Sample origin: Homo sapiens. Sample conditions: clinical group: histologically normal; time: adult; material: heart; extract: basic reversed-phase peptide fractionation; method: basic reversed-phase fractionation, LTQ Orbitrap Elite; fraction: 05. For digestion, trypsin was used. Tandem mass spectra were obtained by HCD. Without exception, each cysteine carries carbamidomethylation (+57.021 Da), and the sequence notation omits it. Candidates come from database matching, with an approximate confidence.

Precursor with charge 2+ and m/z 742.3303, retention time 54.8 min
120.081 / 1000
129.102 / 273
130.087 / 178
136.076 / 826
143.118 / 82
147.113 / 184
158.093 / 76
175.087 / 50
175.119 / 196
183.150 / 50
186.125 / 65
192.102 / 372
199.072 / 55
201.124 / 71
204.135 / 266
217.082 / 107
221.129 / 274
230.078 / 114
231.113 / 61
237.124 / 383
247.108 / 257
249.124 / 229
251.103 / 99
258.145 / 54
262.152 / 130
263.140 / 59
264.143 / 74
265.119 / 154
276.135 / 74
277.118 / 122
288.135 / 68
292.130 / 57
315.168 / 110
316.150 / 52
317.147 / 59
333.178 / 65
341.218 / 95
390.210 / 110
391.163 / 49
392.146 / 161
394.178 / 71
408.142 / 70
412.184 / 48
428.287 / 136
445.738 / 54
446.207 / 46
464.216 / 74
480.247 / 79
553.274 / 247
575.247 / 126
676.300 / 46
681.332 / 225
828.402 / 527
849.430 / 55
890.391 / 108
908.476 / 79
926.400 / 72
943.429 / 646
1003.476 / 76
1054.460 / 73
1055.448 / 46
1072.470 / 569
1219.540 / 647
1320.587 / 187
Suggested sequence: YTFEN[Deamidated]FQYQSR
How sure: 99%
PTMs: deamidation on N5 | Formula: C68H90N16O22 | Monoisotopic mass: 1482.6416 Da | Share of listed intensity explained: 68% | Neutral mass: 1482.646 Da
Fragment annotation: 120.08 [immonium F] | 136.08 [immonium Y] | 1219.54 [y9] | 943.43 [y7] | 1072.47 [y8] | 828.40 [y6] | 237.12 [a2] | 221.13 [internal-TF-CO] | 247.11 [b2-H2O] | 553.27 [y4] | 249.12 [internal-TF] | 681.33 [y5] | 175.12 [y1] | 1320.59 [y10] | 392.15 [internal-FEN[Deamidated]] | 265.12 [b2] | 262.15 [y2] | 277.12 [internal-FE] | 390.21 [y3] | 158.09 [y1-NH3] | 276.14 [internal-FQ] | 1054.46 [y8-H2O] | 926.40 [y7-NH3] | 394.18 [b3-H2O] | 231.11 [internal-TF-H2O] | 292.13 [internal-QY] | 391.16 [internal-N[Deamidated]FQ] | 412.18 [b3] | 1055.45 [y8-NH3]